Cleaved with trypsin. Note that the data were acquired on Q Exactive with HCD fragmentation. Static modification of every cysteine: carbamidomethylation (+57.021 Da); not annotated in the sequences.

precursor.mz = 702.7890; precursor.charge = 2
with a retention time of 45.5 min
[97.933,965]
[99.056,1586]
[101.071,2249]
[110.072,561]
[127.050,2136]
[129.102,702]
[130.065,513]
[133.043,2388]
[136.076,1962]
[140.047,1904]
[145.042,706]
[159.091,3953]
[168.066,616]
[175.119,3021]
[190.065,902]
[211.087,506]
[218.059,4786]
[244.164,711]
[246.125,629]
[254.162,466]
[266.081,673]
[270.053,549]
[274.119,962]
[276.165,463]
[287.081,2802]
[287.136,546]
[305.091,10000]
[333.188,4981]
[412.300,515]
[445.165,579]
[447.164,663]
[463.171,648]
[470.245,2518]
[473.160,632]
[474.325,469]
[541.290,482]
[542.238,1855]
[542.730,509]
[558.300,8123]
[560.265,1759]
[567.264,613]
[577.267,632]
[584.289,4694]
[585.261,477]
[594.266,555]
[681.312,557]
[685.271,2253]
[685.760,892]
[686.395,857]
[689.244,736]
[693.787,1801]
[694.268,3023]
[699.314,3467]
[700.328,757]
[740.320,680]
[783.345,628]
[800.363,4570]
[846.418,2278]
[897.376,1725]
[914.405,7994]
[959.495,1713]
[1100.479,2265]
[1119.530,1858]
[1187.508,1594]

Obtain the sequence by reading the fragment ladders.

Precursor m/z 702.7890 at 2+ works out to 1403.563 Da neutral mass.

y ions in order from the C-terminus, measured from water plus a proton (19.018):
y1 175.119: +156.101 = R
y2 276.165: +101.046 = T
y3 333.188: +57.023 = G
y4 470.245: +137.057 = H
y5 584.289: +114.044 = N
y6 699.314: +115.025 = D
y7 800.363: +101.049 = T
y8 914.405: +114.042 = N
y9 1100.479: +186.074 = W
y10 1187.508: +87.029 = S
Last y ion to whole peptide (MH+): 217.06 = a gap that could be C(+57.02) + G

b ladder from the N-terminus, baseline proton = 1.007:
b2 218.059: +217.052 = a gap that could be C(+57.02) + G
b3 305.091: +87.032 = S

Reading, N- to C-terminus: {217.052}SWNTDNHGTR (unresolved stretches are given as masses).

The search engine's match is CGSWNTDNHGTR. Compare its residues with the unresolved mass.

C[+57.0215]G weighs 217.052, for the gap of 217.052.
The whole peptide comes to 1403.564 Da, against 1403.563 measured.

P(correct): 0.99
Peak labels:
immonium H: 110.072
a1: 133.043
immonium W: 159.091
y1: 175.119
a2: 190.065
b2: 218.059
int(SW-CO): 246.125
int(SW): 274.119
y2: 276.165
b3-H2O: 287.081
b3: 305.091
y3: 333.188
int(NTDN): 445.165
y4: 470.245
b4-H2O: 473.160
y9-NH3++: 542.238
y5-NH3: 567.264
y5: 584.289
y10-H2O++: 585.261
y10++: 594.266
y6-H2O: 681.312
p-H2O++: 693.787
p-NH3++: 694.268
y6: 699.314
y7-NH3: 783.345
y7: 800.363
y8-NH3: 897.376
y8: 914.405
y9: 1100.479
y10: 1187.508